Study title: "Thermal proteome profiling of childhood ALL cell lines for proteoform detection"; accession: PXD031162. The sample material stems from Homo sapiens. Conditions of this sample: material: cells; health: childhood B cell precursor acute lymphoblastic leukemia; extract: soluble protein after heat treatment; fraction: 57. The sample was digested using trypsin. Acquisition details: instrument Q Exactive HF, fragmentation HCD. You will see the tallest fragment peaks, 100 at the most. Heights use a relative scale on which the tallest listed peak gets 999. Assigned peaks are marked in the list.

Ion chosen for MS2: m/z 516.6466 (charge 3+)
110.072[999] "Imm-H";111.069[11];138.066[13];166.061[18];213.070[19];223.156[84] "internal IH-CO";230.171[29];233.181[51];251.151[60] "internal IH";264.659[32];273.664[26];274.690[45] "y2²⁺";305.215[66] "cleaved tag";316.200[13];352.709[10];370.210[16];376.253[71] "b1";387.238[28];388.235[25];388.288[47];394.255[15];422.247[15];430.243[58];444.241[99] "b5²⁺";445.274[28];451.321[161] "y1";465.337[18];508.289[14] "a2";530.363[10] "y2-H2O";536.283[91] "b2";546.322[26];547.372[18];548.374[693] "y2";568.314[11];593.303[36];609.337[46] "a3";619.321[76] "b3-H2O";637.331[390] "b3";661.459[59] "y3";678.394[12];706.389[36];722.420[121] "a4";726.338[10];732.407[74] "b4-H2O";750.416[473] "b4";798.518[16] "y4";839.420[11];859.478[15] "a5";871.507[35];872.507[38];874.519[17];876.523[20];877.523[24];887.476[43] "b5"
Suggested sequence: [TMTpro]-AC[Carbamidomethyl]TIHLPK[TMTpro]
P(correct): 99%
Modified residues: a TMTpro tag on the N-terminus, carbamidomethylation on C2 and a TMTpro tag on K8
Chemical formula: C57[13C]14H120N14[15N]4O17S
Error: +1.9 ppm
Intensity explained: 83%
Source protein: Pre-mRNA-processing factor 39 (PRPF39, Q86UA1)
Position in protein: 412-419
Organism: Homo sapiens
Order not fixed by the main ion series: none